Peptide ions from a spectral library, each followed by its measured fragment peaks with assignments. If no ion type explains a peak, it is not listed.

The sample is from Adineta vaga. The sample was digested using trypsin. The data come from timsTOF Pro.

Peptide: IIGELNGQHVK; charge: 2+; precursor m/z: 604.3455
mz = 1094.595 y = 286 ion = y10
mz = 981.512 y = 1000 ion = y9
mz = 945.487 y = 29 ion = b9-NH3
mz = 924.491 y = 99 ion = y8
mz = 906.475 y = 17 ion = y8-H2O
mz = 795.449 y = 280 ion = y7
mz = 682.362 y = 238 ion = y6
mz = 568.323 y = 102 ion = y5
mz = 511.300 y = 18 ion = y4
mz = 494.272 y = 15 ion = y4-NH3
mz = 453.743 y = 15 ion = y8-H2O++
mz = 437.191 y = 25 ion = int(NGQH)
mz = 413.241 y = 45 ion = b4
mz = 385.245 y = 31 ion = a4
mz = 383.241 y = 78 ion = y3
mz = 300.156 y = 45 ion = int(IGE)
mz = 284.197 y = 34 ion = b3
mz = 246.182 y = 15 ion = y2
mz = 237.136 y = 15 ion = int(HV)
mz = 227.175 y = 13 ion = b2
Estimated confidence: very high

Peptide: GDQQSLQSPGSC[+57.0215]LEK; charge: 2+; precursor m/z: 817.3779
mz = 1461.702 y = 64 ion = y13
mz = 1443.683 y = 109 ion = y13-H2O
mz = 1333.643 y = 109 ion = y12
mz = 1205.586 y = 365 ion = y11
mz = 1118.547 y = 241 ion = y10
mz = 1005.468 y = 578 ion = y9
mz = 877.411 y = 633 ion = y8
mz = 844.382 y = 201 ion = b8
mz = 790.376 y = 1000 ion = y7
mz = 757.354 y = 211 ion = b7
mz = 611.284 y = 147 ion = b6-H2O
mz = 549.272 y = 149 ion = y4
mz = 516.207 y = 163 ion = b5
mz = 499.179 y = 77 ion = b5-NH3
mz = 498.198 y = 161 ion = b5-H2O
mz = 429.175 y = 61 ion = b4
mz = 301.116 y = 53 ion = b3
Estimated confidence: high

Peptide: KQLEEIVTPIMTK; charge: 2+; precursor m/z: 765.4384
mz = 1529.864 y = 1000 ion = precursor
mz = 1401.763 y = 29 ion = y12
mz = 1383.758 y = 35 ion = b12
mz = 1282.710 y = 13 ion = b11
mz = 1273.707 y = 34 ion = y11
mz = 1160.621 y = 42 ion = y10
mz = 1151.663 y = 25 ion = b10
mz = 1031.579 y = 37 ion = y9
mz = 941.530 y = 49 ion = b8
mz = 923.520 y = 21 ion = b8-H2O
mz = 902.538 y = 37 ion = y8
mz = 840.482 y = 35 ion = b7
mz = 789.453 y = 53 ion = y7
mz = 741.413 y = 35 ion = b6
mz = 713.420 y = 11 ion = a6
mz = 690.386 y = 43 ion = y6
mz = 628.332 y = 27 ion = b5
mz = 589.338 y = 78 ion = y5
mz = 499.288 y = 21 ion = b4
mz = 379.203 y = 26 ion = y3
mz = 370.245 y = 17 ion = b3
mz = 240.134 y = 10 ion = b2-NH3
Estimated confidence: very high

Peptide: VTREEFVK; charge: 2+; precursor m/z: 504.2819
mz = 1007.556 y = 823 ion = precursor
mz = 891.453 y = 51 ion = y7-NH3
mz = 861.447 y = 333 ion = b7
mz = 843.436 y = 28 ion = b7-H2O
mz = 833.453 y = 500 ion = a7
mz = 807.433 y = 34 ion = y6
mz = 789.422 y = 43 ion = y6-H2O
mz = 762.378 y = 972 ion = b6
mz = 745.345 y = 23 ion = b6-NH3
mz = 744.364 y = 17 ion = b6-H2O
mz = 734.384 y = 561 ion = a6
mz = 633.323 y = 14 ion = y5-H2O
mz = 615.310 y = 1000 ion = b5
mz = 598.283 y = 77 ion = b5-NH3
mz = 597.304 y = 35 ion = b5-H2O
mz = 587.316 y = 261 ion = a5
mz = 522.298 y = 11 ion = y4
mz = 516.243 y = 43 ion = int(TREE)
mz = 486.269 y = 53 ion = b4
mz = 458.274 y = 31 ion = a4
mz = 393.250 y = 35 ion = y3
mz = 357.225 y = 35 ion = b3
mz = 340.199 y = 21 ion = b3-NH3
mz = 246.182 y = 18 ion = y2
Estimated confidence: very high

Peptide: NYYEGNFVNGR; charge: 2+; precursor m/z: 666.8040
mz = 1332.605 y = 336 ion = precursor
mz = 1055.490 y = 879 ion = y9
mz = 1037.470 y = 145 ion = y9-H2O
mz = 892.425 y = 637 ion = y8
mz = 875.409 y = 94 ion = y8-NH3
mz = 763.386 y = 1000 ion = y7
mz = 706.368 y = 79 ion = y6
mz = 592.323 y = 95 ion = y5
mz = 528.250 y = 85 ion = y9++
mz = 445.255 y = 70 ion = y4
mz = 441.183 y = 74 ion = b3
mz = 278.114 y = 102 ion = b2
mz = 250.118 y = 196 ion = a2
Estimated confidence: very high